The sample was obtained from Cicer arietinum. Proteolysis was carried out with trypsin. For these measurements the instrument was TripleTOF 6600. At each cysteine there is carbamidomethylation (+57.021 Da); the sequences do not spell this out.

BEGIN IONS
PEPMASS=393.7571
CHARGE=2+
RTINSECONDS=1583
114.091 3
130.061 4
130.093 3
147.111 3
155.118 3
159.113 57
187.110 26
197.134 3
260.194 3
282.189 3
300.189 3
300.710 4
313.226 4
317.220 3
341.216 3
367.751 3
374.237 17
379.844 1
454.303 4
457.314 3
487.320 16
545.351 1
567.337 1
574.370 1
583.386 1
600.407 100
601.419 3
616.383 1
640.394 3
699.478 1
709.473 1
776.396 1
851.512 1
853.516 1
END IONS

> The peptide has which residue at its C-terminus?
K, lysine.

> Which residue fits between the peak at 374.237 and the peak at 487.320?
The step is 113.083; leucine or isoleucine (L/I) has residue mass 113.084 and matches it.

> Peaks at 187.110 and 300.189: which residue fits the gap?
The gap comes to 113.079. The residue that fits is leucine or isoleucine (L/I), residue mass 113.084.

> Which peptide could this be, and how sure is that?
#1 SVLLGGLK	0.99

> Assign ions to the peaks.
147.11 y1
159.11 a2
187.11 b2
260.19 y2
300.19 b3
300.71 y6++
317.22 y3
341.22 internal LLGG
374.24 y4
487.32 y5
583.39 y6-NH3
600.41 y6
640.39 b7
699.48 y7

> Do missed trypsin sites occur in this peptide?
No.

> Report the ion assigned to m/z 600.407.
Peak at m/z 600.407, assigned y6: the last 6 residues (LLGGLK), charge 1+.